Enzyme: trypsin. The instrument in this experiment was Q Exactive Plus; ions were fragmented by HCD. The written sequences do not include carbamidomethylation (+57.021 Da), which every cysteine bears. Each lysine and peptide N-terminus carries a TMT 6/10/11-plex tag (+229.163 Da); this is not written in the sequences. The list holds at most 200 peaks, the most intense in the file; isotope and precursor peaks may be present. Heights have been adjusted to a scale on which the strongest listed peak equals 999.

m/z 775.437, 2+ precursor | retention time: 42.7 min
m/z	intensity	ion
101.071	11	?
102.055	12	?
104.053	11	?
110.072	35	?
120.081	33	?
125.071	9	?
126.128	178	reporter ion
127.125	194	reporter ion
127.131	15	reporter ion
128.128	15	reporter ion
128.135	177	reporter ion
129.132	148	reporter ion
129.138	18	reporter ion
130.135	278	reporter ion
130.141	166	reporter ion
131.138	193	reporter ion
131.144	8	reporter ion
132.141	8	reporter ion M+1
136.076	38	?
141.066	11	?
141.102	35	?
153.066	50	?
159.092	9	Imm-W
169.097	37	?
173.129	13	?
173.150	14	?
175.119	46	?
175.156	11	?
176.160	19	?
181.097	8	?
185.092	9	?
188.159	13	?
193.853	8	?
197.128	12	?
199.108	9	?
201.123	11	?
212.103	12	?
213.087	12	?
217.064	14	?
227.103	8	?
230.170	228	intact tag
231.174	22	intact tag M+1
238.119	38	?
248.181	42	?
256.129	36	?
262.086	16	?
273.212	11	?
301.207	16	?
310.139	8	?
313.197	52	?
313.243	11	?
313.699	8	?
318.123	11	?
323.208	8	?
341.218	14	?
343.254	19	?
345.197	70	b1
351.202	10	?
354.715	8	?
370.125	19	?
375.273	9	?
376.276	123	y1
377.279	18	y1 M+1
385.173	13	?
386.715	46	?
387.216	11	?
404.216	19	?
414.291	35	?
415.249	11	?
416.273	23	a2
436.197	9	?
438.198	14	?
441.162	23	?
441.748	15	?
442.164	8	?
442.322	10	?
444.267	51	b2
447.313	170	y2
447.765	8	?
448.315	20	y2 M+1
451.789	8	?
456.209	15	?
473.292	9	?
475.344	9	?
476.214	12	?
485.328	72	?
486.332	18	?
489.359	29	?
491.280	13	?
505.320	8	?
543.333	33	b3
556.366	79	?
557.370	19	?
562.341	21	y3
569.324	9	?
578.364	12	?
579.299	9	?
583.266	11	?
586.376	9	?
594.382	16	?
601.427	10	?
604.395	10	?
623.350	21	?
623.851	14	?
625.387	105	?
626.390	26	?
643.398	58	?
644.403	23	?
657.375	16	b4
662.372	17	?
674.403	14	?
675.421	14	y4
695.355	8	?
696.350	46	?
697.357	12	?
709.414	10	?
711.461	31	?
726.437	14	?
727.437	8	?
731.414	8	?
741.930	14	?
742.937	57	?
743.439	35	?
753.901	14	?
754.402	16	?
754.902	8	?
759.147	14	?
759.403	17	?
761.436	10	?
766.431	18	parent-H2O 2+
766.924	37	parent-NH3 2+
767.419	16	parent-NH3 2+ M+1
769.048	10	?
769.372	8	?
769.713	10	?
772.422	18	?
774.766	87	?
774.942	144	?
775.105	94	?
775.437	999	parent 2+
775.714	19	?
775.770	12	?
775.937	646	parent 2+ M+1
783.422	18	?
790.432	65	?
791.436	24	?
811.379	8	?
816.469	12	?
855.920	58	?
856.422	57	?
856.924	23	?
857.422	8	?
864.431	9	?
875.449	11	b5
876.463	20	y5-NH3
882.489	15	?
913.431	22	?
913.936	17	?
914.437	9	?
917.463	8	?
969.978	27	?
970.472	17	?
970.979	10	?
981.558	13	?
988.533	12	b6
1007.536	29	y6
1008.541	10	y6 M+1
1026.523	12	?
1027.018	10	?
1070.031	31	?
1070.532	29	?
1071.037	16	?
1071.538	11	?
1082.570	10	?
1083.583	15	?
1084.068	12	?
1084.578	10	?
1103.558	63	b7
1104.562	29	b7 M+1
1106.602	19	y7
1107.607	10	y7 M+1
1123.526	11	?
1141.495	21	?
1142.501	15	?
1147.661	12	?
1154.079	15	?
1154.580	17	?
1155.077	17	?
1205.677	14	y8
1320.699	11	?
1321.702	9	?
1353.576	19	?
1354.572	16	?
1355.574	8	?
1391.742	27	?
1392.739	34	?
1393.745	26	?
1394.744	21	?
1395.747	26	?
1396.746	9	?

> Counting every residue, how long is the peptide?
It contains 9 residues.

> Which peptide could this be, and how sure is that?
DVVNW(diox)LDAK
Probability: 90%

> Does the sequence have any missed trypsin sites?
Zero.

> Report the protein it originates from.
Phosphate acetyltransferase (E8L03_10970, A0ABX6NIH9), residues 219 to 227 (not unique: other genes encoding it, 1).

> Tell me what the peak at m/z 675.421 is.
mz=675.421; ion=y4; description=the last 4 residues (LDAK), charge 1+

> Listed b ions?
b1, b2, b3, b4, b5, b6 and b7.